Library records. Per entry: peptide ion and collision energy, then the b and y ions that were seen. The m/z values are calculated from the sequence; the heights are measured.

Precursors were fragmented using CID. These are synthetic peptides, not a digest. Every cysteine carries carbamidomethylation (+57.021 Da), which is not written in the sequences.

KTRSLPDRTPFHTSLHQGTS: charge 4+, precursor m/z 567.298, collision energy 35
207.098/5.7 <y2>
228.478/4.1 <b6+++>
230.150/0.9 <b2>
237.145/1.0 <b4++>
264.119/1.7 <y3>
265.122/0.5 <y5++>
266.820/1.9 <b7+++>
293.687/2.9 <b5++>
323.158/1.1 <y9+++>
342.214/2.2 <b6++>
352.537/1.1 <b9+++>
372.181/1.8 <y10+++>
384.888/2.1 <b10+++>
386.251/1.9 <b3>
392.178/24.6 <y4>
404.532/1.1 <y11+++>
415.704/10.2 <y8++>
433.910/4.0 <b11+++>
438.214/2.4 <y12+++>
479.597/32.5 <b12+++>
484.233/33.4 <y9++>
490.248/27.7 <y13+++>
513.279/72.6 <b13+++>
528.301/33.7 <b9++>
528.590/4.8 <y14+++>
529.237/53.8 <y5>
557.767/8.4 <y10++>
560.941/8.4 <y15+++>
576.828/1.4 <b10++>
579.985/9.6 <b15+++>
586.367/6.0 <b5>
598.636/3.3 <y16+++>
606.294/3.6 <y11++>
627.646/3.3 <y17+++>
642.321/19.6 <y6>
650.362/100.0 <b11++>
656.818/10.9 <y12++>
668.357/63.0 <b17+++>
679.680/8.6 <y18+++>
687.364/45.9 <b18+++>
713.363/19.8 <y19+++>
718.891/46.6 <b12++>
721.047/32.9 <b19+++>
729.353/33.1 <y7>
734.868/7.6 <y13++>
769.415/3.0 <b13++>
792.382/3.2 <y14++>
798.447/35.7 <b7>
830.400/29.7 <y8>
840.908/5.3 <y15++>
869.473/39.8 <b15++>
897.450/0.4 <y16++>
938.003/8.3 <b16++>
967.459/1.0 <y9>
1030.543/0.8 <b18++>
1069.541/0.1 <y19++>
1081.067/0.1 <b19++>
1114.528/0.7 <y10>
1152.648/0.2 <b10>

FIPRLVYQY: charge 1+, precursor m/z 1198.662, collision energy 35
358.213/0.5 <b3>
473.203/3.0 <y3>
514.314/25.3 <b4>
572.271/0.4 <y4>
627.398/10.8 <b5>
685.356/2.0 <y5>
726.466/15.3 <b6>
841.457/3.4 <y6>
889.529/27.4 <b7>
938.509/79.6 <y7>
1017.588/100.0 <b8>
1051.594/7.1 <y8>

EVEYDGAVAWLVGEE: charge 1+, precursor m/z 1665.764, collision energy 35
546.277/1.3 <y5>
636.251/0.9 <b5>
732.356/12.4 <y6>
764.310/2.5 <b7>
803.393/13.2 <y7>
863.378/12.8 <b8>
902.462/4.5 <y8>
934.415/19.3 <b9>
973.499/2.4 <y9>
1030.520/4.2 <y10>
1120.495/47.5 <b10>
1145.547/2.8 <y11>
1233.579/80.5 <b11>
1308.611/6.3 <y12>
1332.647/100.0 <b12>
1389.668/19.2 <b13>
1437.653/7.6 <y13>
1518.711/63.4 <b14>
1536.722/1.2 <y14>